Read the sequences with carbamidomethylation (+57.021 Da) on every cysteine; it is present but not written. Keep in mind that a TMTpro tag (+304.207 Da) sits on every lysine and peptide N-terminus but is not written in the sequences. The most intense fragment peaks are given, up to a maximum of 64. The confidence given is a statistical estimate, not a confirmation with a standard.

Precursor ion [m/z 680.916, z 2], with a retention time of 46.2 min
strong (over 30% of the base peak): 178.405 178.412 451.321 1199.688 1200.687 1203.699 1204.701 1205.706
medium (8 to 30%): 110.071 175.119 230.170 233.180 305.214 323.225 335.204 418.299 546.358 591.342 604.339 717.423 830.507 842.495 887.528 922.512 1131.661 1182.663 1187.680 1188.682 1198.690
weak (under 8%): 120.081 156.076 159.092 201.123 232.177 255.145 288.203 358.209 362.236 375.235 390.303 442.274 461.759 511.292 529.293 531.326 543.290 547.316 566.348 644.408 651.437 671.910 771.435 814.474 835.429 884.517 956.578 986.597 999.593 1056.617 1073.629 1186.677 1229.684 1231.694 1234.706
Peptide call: GGQGLLGVSIR
Confidence: 0.90
Intensity explained: 14%
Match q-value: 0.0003
Source protein: Golgi reassembly-stacking protein 2 (GORASP2, Q9H8Y8)
Position in protein: 91-101
Protein's organism: Homo sapiens
Precursor neutral mass: 1359.817 Da
Specificity: one end was not made by the enzyme
Stretches of unproven order: G2-Q3
Matched peaks:
y1: 175.119
y2: 288.203
cleaved tag: 305.214
y3-NH3: 358.209
b1: 362.236
y3: 375.235
y5: 531.326
b3: 547.316
b4: 604.339
y6: 644.408
precursor-H2O++: 671.910
b5: 717.423
b6: 830.507
b7: 887.528
b8: 986.597
y10: 999.593
b9: 1073.629

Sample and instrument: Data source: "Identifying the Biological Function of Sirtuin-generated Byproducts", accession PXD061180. organism=Homo sapiens. Experimental condition: strain: HCT116; material: cell lysate; extract: soluble fraction after 48-58 °C heat gradient; multiplexed treatments: water control, O-acetyl-ADP-ribose, ADP-ribose, nicotinamide, NAD, AMP (1 mM each). The peptides come from proteins digested with trypsin. Mass spectrometer: Orbitrap Fusion Lumos. Fragmentation method: HCD.